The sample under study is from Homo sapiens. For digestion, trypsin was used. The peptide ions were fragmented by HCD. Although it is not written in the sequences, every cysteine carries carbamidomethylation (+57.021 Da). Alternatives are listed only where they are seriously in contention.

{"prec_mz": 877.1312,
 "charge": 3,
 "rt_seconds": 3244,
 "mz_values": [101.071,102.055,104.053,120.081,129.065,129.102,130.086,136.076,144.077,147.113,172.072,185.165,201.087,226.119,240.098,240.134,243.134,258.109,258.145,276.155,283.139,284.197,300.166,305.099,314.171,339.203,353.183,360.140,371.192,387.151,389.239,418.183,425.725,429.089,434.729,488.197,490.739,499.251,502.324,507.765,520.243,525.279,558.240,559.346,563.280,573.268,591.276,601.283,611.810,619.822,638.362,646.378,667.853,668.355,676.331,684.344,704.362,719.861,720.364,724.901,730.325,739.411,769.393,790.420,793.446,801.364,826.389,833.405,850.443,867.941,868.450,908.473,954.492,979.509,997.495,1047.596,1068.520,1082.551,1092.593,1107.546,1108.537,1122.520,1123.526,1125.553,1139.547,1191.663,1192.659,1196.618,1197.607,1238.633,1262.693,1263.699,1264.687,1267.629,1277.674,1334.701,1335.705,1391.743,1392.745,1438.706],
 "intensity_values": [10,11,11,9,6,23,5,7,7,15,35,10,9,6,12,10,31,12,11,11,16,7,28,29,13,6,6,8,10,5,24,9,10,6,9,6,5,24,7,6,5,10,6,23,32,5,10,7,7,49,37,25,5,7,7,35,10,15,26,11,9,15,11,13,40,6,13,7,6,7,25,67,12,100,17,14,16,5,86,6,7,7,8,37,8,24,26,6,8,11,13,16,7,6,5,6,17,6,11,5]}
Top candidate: (+43.01)-QKPQITEEQLEAVIADFSGLLEK
Match confidence: almost certain
Also possible: none found
Modifications: carbamylation on the N-terminus | Calculated monoisotopic mass: 2628.3647 Da | Precursor error: +2.7 ppm | Explained intensity: 76% | Source protein: Alpha-fetoprotein (AFP, P02771) | Protein's organism: Homo sapiens | Order not fixed by the main ion series: P3-Q4
Matched peaks:
mz,ion
979.509,y9
1092.593,y10
908.473,y8
619.822,b10(2+)
793.446,y7
1125.553,b9
638.362,b5
684.344,b11(2+)
172.072,b1
563.280,b9(2+)
243.134,int. LE
300.166,b2
720.364,b12(2+) 13C
1192.659,y11 13C
868.450,b7
646.378,y6
389.239,y3
1191.663,y11
499.251,b8(2+)
129.102,y1-18
559.346,y5
997.495,b8
283.139,b2-17
1263.699,y12 13C
147.113,y1
719.861,b12(2+)
739.411,b6
1262.693,y12
314.171,int. LEA
240.098,int. EQ-18
258.109,int. EQ
276.155,y2
769.393,b13(2+)
1238.633,b10
258.145,y2-18
102.055,immonium E
101.071,immonium Q
371.192,int. EQL
425.725,b7-18(2+)
525.279,b4
120.081,immonium F
434.729,b7(2+)
201.087,int. EA
360.140,int. TEE
502.324,y4
144.077,a1
284.197,int. AVI
1108.537,b9-17
353.183,int. EQL-18
1107.546,b9-18
1391.743,y13
226.119,int. PQ
850.443,b7-18
339.203,int. PQI
488.197,int. TEEQ
130.086,y1-17
490.739,b8-17(2+)
1438.706,b12
387.151,int. EEQ